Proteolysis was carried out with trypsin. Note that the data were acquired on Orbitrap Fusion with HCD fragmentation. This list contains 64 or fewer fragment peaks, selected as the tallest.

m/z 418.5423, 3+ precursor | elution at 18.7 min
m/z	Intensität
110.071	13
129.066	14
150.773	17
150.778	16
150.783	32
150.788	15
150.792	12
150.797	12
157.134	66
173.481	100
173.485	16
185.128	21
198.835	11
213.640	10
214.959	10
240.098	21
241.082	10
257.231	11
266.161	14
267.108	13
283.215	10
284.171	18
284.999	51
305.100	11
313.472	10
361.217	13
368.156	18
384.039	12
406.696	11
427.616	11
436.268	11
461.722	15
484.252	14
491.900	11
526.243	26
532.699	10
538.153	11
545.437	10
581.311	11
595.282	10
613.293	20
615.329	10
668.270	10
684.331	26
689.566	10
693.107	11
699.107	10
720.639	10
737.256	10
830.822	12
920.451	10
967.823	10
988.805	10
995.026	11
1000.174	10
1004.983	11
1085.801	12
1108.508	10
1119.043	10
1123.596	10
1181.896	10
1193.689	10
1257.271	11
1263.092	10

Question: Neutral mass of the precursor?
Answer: It comes to 1252.605 Da, via (m/z − 1.00728) × 3.

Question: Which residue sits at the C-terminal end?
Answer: Lysine, written K.

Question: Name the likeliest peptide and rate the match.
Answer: ALEQQAEAEHK
Certainty: 99%

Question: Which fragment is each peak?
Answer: 284.171 y2 +HK, 484.252 y4 +AE, 613.293 y5 +E, 684.331 y6 +A, 406.696 y7(2+) +Q, 185.128 b2 +AL, 266.161 y2-H2O, 595.282 y5-H2O, 461.722 y8-H2O(2+), 526.243 y9-H2O(2+), 157.134 a2, 110.071 imm. H

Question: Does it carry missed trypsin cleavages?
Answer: None present.